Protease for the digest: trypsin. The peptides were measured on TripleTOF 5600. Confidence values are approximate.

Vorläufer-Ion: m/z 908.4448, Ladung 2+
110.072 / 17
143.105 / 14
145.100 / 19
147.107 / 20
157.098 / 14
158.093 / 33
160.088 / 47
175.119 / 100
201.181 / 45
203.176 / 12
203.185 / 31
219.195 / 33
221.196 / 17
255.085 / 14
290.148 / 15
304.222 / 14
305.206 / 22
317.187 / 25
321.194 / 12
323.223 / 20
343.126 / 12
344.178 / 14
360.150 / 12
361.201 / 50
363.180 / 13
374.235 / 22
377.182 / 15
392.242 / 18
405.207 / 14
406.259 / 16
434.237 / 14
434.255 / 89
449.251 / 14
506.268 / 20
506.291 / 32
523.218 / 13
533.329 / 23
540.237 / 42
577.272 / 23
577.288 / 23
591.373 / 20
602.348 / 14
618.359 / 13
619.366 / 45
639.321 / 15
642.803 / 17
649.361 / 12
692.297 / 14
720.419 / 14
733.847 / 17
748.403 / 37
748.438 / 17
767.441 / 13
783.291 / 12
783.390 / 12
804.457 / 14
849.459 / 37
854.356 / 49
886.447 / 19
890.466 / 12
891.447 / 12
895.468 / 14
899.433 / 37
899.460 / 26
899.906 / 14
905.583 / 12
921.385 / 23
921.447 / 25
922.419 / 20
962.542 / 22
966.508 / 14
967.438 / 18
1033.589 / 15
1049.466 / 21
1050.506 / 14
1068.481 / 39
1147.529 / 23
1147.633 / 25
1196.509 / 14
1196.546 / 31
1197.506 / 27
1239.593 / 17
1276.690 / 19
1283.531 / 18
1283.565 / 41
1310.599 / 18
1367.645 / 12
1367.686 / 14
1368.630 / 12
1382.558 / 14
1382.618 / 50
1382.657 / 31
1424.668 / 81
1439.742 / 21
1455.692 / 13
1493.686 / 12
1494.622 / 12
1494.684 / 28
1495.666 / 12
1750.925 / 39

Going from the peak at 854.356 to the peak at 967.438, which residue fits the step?
The separation is 113.082, consistent with leucine or isoleucine (L/I) at residue mass 113.084.

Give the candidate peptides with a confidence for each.
1) [iTRAQ8plex]-SGGIETIANEYSDR | 0.90

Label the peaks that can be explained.
y1-NH3 = 158.093 | y1 = 175.119 | y2 = 290.148 | y3-NH3 = 360.150 | y3 = 377.182 | b1 = 392.242 | b3 = 506.291 | y4-NH3 = 523.218 | y4 = 540.237 | a4 = 591.373 | b4 = 619.366 | a5 = 720.419 | b5 = 748.403 | b6 = 849.459 | y7 = 854.356 | precursor-H2O²⁺ = 899.460 | b7 = 962.542 | y8 = 967.438 | b8 = 1033.589 | y9-H2O = 1050.506 | y9 = 1068.481 | b9 = 1147.633 | b10 = 1276.690 | y11 = 1310.599 | y12 = 1367.645 | y13 = 1424.668 | b11 = 1439.742

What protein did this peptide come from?
Heat shock 70 kDa protein 4L (Hspa4l, P48722), residues 20 to 33.

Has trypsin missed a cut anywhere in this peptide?
No missed sites.

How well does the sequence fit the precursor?
A theoretical m/z of 908.4549 puts the error at -11.2 ppm.